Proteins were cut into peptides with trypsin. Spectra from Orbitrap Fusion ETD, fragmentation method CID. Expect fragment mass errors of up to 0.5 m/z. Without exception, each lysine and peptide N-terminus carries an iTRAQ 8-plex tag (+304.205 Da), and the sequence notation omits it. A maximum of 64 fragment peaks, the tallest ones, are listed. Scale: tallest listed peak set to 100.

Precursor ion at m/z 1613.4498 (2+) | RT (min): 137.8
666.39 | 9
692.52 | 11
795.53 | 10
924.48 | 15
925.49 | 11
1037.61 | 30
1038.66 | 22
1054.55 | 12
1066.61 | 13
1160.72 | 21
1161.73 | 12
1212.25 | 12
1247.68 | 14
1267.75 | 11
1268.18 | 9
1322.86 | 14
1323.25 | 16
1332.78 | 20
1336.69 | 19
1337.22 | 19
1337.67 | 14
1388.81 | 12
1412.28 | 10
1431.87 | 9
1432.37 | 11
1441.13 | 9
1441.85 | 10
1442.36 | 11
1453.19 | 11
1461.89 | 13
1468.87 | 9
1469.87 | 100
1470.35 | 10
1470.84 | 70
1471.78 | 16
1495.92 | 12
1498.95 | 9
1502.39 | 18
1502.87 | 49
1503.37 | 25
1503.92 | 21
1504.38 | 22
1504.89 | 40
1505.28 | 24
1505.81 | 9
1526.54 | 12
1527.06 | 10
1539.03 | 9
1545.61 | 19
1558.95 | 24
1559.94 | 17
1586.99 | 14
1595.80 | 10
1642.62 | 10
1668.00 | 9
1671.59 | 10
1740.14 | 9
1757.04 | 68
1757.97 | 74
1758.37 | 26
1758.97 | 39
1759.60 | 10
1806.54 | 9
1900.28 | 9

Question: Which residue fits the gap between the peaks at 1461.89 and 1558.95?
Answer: They sit 97.06 apart, and that matches proline (P) (residue mass 97.05).

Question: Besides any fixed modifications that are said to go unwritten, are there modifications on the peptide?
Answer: No, none.

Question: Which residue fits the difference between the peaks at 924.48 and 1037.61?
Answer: Observed difference: 113.13. Matching residue: leucine or isoleucine (L/I). Residue mass: 113.08.

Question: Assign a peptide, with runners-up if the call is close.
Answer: VYVEELKPTPEGDLEILLQK, probability 0.90

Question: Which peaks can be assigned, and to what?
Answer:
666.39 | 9 [b3]
692.52 | 11 [y3]
795.53 | 10 [b4]
924.48 | 15 [b5]
925.49 | 11 [b5 iso1]
1037.61 | 30 [b6]
1038.66 | 22 [b6 iso1]
1054.55 | 12 [none]
1066.61 | 13 [none]
1160.72 | 21 [y7]
1161.73 | 12 [y7 iso1]
1212.25 | 12 [none]
1247.68 | 14 [none]
1267.75 | 11 [b17(2+)]
1268.18 | 9 [none]
1322.86 | 14 [none]
1323.25 | 16 [none]
1332.78 | 20 [y9]
1336.69 | 19 [none]
1337.22 | 19 [none]
1337.67 | 14 [none]
1388.81 | 12 [none]
1412.28 | 10 [none]
1431.87 | 9 [none]
1432.37 | 11 [none]
1441.13 | 9 [none]
1441.85 | 10 [a7]
1442.36 | 11 [none]
1453.19 | 11 [none]
1461.89 | 13 [y10]
1468.87 | 9 [none]
1469.87 | 100 [b7]
1470.35 | 10 [none]
1470.84 | 70 [none]
1471.78 | 16 [none]
1495.92 | 12 [none]
1498.95 | 9 [none]
1502.39 | 18 [none]
1502.87 | 49 [none]
1503.37 | 25 [none]
1503.92 | 21 [none]
1504.38 | 22 [none]
1504.89 | 40 [none]
1505.28 | 24 [none]
1505.81 | 9 [none]
1526.54 | 12 [none]
1527.06 | 10 [none]
1539.03 | 9 [a8]
1545.61 | 19 [none]
1558.95 | 24 [y11]
1559.94 | 17 [y11 iso1]
1586.99 | 14 [none]
1595.80 | 10 [none]
1642.62 | 10 [none]
1668.00 | 9 [b9]
1671.59 | 10 [none]
1740.14 | 9 [none]
1757.04 | 68 [y13]
1757.97 | 74 [y13 iso1]
1758.37 | 26 [none]
1758.97 | 39 [none]
1759.60 | 10 [none]
1806.54 | 9 [none]
1900.28 | 9 [none]